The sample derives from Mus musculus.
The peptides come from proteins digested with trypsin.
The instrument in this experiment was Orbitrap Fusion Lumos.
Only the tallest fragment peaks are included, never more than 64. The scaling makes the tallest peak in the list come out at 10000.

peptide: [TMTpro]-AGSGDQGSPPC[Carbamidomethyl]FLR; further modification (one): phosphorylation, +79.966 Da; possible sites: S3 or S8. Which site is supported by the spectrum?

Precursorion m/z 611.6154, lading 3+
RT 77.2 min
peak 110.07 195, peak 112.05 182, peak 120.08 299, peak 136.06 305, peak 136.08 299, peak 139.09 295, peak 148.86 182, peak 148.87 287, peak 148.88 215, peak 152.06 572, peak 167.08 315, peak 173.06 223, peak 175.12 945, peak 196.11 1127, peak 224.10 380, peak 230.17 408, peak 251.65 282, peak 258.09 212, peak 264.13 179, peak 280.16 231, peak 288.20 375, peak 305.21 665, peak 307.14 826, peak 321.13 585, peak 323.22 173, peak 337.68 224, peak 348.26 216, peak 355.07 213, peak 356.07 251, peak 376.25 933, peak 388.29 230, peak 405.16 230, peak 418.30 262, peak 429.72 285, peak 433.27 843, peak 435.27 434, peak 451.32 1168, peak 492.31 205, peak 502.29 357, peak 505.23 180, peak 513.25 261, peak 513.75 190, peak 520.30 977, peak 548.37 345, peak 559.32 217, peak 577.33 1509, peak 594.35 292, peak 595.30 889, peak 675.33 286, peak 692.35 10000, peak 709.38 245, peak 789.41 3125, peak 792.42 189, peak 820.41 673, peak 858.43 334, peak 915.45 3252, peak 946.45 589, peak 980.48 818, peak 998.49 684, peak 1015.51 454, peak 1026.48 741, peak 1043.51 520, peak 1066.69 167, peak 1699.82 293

S8 accounts for b3 at 520.30, b4 at 577.33 and b6 at 820.41, which S3 cannot do. S8 bears the modification, and the peptide is [TMTpro]-AGSGDQGS[Phospho]PPC[Carbamidomethyl]FLR.

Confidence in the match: high, 99%
Marked peaks: 120.08 [Imm-F]; 173.06 [int(GD)]; 175.12 [y1]; 258.09 [int(PC[Carbamidomethyl])]; 288.20 [y2]; 305.21 [tag ion]; 348.26 [a1]; 376.25 [b1]; 405.16 [int(PC[Carbamidomethyl]F)]; 429.72 [y7-H3PO4 2+]; 433.27 [b2]; 435.27 [y3]; 492.31 [a3]; 502.29 [b3-H2O]; 520.30 [b3]; 559.32 [b4-H2O]; 577.33 [b4]; 595.30 [y4]; 675.33 [y5-NH3]; 692.35 [b5]; 789.41 [y6]; 792.42 [a6]; 820.41 [b6]; 858.43 [y7-H3PO4]; 915.45 [y8-H3PO4]; 946.45 [b8-H3PO4]; 1043.51 [b9-H3PO4]